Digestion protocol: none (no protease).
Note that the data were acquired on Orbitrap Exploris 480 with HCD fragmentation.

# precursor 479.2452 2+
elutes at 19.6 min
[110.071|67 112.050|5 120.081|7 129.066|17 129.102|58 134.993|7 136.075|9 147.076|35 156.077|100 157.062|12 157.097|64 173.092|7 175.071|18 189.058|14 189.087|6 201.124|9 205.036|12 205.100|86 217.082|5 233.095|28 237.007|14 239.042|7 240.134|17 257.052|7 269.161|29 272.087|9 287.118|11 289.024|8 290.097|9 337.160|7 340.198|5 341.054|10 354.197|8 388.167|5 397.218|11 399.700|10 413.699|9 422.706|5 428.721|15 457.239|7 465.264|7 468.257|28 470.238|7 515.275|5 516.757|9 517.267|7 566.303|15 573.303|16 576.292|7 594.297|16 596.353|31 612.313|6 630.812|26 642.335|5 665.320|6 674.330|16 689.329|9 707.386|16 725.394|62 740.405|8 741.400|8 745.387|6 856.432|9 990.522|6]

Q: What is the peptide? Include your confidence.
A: TMEKAGAHL
Chance of being right: 99%
Next best: none

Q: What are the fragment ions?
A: 110.071 H immonium, 205.100 a2, 233.095 b2, 269.161 y2, 337.160 internal AGAH, 340.198 y3, 354.197 y7-H2O²⁺, 397.218 y4, 413.699 b8²⁺, 428.721 y8²⁺, 468.257 y5, 470.238 parent-H2O²⁺, 596.353 y6, 689.329 b7, 707.386 y7-H2O, 725.394 y7, 856.432 y8

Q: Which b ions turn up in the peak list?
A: b2, b7 and b8.